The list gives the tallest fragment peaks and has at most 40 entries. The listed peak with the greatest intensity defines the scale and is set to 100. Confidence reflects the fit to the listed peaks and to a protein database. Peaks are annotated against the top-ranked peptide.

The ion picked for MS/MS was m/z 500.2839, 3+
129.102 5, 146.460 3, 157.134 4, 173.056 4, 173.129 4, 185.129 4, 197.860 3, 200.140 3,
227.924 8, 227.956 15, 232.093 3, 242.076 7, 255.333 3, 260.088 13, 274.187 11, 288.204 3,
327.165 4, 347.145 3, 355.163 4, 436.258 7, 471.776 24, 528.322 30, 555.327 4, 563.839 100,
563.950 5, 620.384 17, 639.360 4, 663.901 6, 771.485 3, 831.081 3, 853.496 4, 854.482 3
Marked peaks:
157.134 internal-IA-28
173.056 b2
185.129 internal-IA
232.093 a3
242.076 b3-18
260.088 b3
274.187 y2
355.163 b4-18
436.258 y7^2+
471.776 y8^2+
528.322 y9^2+
555.327 y10-17^2+
563.839 y10^2+
620.384 y11^2+
639.360 y5-17
663.901 y12^2+
853.496 y7-18
854.482 y7-17
Rank 1: DGSIAIASKPREVR (99%)
Molecular formula: C63H111N21O21
Monoisotopic mass: 1497.8263 Da
Explained intensity: 80%
Bond coverage: 7 of 13
Observed mass: 1497.830 Da
Stretches of unproven order: D1-G2, S8-E12, V13-R14

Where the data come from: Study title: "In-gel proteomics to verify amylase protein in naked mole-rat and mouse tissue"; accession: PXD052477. Species listed for the study: Mus musculus and Heterocephalus glaber. The sample: extract: in-gel tryptic digest. Protease for the digest: trypsin. Recorded with HCD fragmentation (instrument: Orbitrap Exploris 480).